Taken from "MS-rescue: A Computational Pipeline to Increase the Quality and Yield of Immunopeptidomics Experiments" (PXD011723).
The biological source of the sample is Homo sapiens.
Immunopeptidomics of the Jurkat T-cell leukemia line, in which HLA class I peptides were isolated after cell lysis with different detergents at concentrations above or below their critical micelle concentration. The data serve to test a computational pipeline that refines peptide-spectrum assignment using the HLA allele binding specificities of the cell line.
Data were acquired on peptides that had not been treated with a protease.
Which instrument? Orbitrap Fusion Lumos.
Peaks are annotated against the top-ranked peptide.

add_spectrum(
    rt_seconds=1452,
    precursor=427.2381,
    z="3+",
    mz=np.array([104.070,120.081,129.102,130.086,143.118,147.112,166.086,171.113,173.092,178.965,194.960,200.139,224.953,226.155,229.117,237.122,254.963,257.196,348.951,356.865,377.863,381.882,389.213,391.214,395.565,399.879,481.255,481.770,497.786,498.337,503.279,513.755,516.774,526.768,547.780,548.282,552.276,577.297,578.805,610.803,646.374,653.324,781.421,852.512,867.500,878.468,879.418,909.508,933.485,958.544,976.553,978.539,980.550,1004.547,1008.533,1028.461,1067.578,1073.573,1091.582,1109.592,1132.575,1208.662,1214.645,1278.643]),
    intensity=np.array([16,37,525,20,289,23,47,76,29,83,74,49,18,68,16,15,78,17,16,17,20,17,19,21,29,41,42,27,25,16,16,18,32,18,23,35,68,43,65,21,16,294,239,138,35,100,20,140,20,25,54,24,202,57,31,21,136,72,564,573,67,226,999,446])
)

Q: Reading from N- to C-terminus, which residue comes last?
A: Aspartate, symbol D.

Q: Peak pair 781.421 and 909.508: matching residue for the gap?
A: Observed 128.087, residue mass 128.095, matched to lysine (K).

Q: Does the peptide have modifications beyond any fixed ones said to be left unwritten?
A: No, nothing to report.

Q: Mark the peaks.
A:
- y3+ +VRD, 389.213
- y4+ +Y, 552.276
- y5+ +T, 653.324
- y6+ +K, 781.421
- y6++, 391.214
- y7+ +K, 909.508
- y8+ +A, 980.550
- y9+ +E, 1109.592
- y10+ +V, 1208.662
- b2+ +AV, 171.113
- y8-H2O++, 481.770
- y9-H2O+, 1091.582
- a2+, 143.118
- AK internal, 200.139
- VE internal, 229.117
- KK internal, 257.196

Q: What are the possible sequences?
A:
* AVEAKKTYVRD, 99%

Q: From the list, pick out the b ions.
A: b2.

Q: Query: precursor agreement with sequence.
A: The calculated m/z is 427.2383, so the error is -0.6 ppm.

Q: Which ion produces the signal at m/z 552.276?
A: The identity of the m/z 552.276 peak is y4+: the last 4 residues (YVRD), charge 1+.